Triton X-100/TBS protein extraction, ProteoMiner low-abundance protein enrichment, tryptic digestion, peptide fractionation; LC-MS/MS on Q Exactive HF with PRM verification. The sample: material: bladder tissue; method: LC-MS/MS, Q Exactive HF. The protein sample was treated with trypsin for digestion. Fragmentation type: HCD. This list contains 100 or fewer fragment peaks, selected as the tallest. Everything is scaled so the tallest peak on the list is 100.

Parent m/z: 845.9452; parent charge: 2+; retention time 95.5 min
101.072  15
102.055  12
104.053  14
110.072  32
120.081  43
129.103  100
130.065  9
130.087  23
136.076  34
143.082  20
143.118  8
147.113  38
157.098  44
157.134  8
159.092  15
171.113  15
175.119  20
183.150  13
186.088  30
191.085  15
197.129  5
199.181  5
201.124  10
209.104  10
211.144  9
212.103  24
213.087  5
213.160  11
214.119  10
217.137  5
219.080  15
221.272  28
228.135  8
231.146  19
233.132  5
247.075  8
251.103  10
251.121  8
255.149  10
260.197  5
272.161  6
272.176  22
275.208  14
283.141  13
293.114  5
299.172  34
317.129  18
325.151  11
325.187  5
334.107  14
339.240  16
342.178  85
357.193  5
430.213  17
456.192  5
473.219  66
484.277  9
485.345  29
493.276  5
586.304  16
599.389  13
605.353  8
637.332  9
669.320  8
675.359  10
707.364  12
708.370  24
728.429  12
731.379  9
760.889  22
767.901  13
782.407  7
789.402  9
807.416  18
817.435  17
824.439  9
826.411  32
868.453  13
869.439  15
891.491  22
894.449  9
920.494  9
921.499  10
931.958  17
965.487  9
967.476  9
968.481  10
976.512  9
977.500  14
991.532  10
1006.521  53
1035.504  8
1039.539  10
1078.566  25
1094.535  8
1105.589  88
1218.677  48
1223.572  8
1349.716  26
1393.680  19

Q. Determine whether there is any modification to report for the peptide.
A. Yes, as follows: carbamylation on the N-terminus.

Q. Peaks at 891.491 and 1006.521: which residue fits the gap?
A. The separation is 115.030, consistent with aspartate (D) at residue mass 115.027.

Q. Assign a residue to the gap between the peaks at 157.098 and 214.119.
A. A difference of 57.021 is observed; it matches glycine (G), residue mass 57.021.

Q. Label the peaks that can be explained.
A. {"147.113": "y1 +K", "275.208": "y2 +K", "485.345": "y4 +PL", "599.389": "y5 +N", "728.429": "y6 +E", "891.491": "y7 +Y", "1006.521": "y8 +D", "1105.589": "y9 +V", "1218.677": "y10 +I", "1349.716": "y11 +M", "675.359": "y11 2+", "767.901": "y13 2+ +GQ", "157.098": "b1 +[+43.0058]-L", "214.119": "b2 +G", "342.178": "b3 +Q", "473.219": "b4 +M", "586.304": "b5 +I", "130.087": "y1-NH3", "325.151": "b3-NH3", "456.192": "b4-NH3", "129.103": "a1", "183.150": "internal PL-CO", "186.088": "internal GQ", "211.144": "internal PL", "212.103": "internal NP", "213.160": "internal IV", "293.114": "internal YE", "317.129": "internal GQM", "325.187": "internal NPL", "339.240": "internal PLK", "430.213": "internal GQMI", "101.072": "imm Q", "102.055": "imm E", "104.053": "imm M", "136.076": "imm Y"}

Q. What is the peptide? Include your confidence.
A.
- [+43.0058]-LGQMIVDYENPLKK - 99%

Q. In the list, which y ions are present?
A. y1, y2, y4, y5, y6, y7, y8, y9, y10, y11 and y13.

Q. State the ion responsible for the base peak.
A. The ion a1 accounts for m/z 129.103: the first residue (L), charge 1+, minus CO.